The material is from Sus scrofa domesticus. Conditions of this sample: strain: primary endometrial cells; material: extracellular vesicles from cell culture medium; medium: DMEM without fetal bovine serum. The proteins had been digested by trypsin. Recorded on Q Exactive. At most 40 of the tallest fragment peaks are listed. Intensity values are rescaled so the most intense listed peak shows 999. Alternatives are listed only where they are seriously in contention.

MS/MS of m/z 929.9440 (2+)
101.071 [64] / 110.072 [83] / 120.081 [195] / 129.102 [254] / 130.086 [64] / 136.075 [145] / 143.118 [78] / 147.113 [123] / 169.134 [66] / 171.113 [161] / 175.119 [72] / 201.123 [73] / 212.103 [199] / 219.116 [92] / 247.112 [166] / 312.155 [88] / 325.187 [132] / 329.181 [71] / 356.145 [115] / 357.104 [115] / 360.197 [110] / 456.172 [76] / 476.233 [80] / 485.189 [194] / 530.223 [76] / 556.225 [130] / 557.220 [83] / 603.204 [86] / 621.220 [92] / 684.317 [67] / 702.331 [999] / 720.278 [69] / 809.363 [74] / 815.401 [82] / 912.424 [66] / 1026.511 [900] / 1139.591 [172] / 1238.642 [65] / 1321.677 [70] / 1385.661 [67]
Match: N[Deamidated]GDSVM[Oxidation]VLPNIPEEEAK
Confidence in the match: 0.90
Mods: deamidation on N1 and oxidation on M6
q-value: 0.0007
Precursor neutral mass: 1857.873 Da
Order not fixed by the main ion series: N1-M6, P9-N10, P12-E13, E14-A16
Marked peaks:
147.113 y1
476.233 y4
702.331 y6
815.401 y7
1026.511 y9
1139.591 y10
1238.642 y11
621.220 b6
720.278 b7
129.102 y1-H2O
130.086 y1-NH3
201.123 y2-NH3
329.181 y3-H2O
684.317 y6-H2O
357.104 b4-H2O
456.172 b5-H2O
557.220 b6-CH4SO
603.204 b6-H2O
912.424 b9-H2O
212.103 internal PN
219.116 internal VM[Oxidation]-CO
247.112 internal VM[Oxidation]
325.187 internal LPN
356.145 internal PEE
360.197 internal M[Oxidation]VL
485.189 internal PEEE
556.225 internal PEEEA